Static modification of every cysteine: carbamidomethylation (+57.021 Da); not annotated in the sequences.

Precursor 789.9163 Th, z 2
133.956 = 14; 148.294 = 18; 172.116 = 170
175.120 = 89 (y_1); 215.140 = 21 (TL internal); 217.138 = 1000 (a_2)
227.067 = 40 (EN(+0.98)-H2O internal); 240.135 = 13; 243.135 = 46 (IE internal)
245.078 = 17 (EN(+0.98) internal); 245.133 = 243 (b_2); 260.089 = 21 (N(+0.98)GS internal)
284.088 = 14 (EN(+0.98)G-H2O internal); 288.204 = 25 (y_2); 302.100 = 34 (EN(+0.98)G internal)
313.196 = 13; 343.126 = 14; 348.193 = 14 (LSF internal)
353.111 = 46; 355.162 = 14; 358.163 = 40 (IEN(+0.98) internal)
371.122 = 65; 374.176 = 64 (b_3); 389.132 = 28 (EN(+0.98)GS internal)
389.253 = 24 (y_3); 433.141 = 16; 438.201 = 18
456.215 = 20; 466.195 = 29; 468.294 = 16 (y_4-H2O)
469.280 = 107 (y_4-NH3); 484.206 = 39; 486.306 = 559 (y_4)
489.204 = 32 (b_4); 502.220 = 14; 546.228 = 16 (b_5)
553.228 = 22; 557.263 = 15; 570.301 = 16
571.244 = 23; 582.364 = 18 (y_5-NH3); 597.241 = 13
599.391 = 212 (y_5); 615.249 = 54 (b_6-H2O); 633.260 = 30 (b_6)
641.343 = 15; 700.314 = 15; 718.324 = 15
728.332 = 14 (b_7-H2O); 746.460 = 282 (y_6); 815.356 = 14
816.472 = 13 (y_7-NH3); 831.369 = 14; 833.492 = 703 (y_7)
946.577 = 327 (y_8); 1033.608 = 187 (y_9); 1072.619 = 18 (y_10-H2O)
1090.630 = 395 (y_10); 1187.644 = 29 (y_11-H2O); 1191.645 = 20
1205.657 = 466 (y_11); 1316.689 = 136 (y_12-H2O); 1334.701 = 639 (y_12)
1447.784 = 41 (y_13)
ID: MIEN(+0.98)GSLSFLPTLR
Confidence: 99%
Bond coverage: 13 of 13
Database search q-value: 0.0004
Protein's organism: Homo sapiens
Measured neutral mass: 1577.818 Da
Order not shown by the fragments: none

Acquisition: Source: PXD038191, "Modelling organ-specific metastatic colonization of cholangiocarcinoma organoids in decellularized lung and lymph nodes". Taxon: Homo sapiens. Sample details: material: decellularized lung tissue. The protein sample was treated with trypsin for digestion. Spectra from Orbitrap Fusion Lumos, fragmentation method HCD.